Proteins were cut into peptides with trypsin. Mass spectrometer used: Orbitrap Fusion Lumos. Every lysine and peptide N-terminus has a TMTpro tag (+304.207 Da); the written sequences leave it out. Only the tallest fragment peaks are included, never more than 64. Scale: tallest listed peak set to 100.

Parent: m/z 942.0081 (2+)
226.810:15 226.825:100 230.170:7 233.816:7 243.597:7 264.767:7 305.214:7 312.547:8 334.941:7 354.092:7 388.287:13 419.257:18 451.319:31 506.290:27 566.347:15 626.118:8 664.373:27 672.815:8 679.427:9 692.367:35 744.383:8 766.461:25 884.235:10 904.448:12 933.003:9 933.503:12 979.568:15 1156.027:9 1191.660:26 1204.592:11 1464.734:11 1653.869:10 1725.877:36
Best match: NSWPDNVSLDK
Certainty: very strong, 99%
Elemental formula: C71[13C]14H133N17[15N]4O26
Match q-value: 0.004
Peak annotations:
451.319 → y1
566.347 → y2
679.427 → y3
766.461 → y4
979.568 → y6
1191.660 → y8
419.257 → b1
506.290 → b2
692.367 → b3
904.448 → b5
1204.592 → b8
664.373 → a3
933.003 → p-H2O^2
933.503 → p-NH3^2
305.214 → tag ion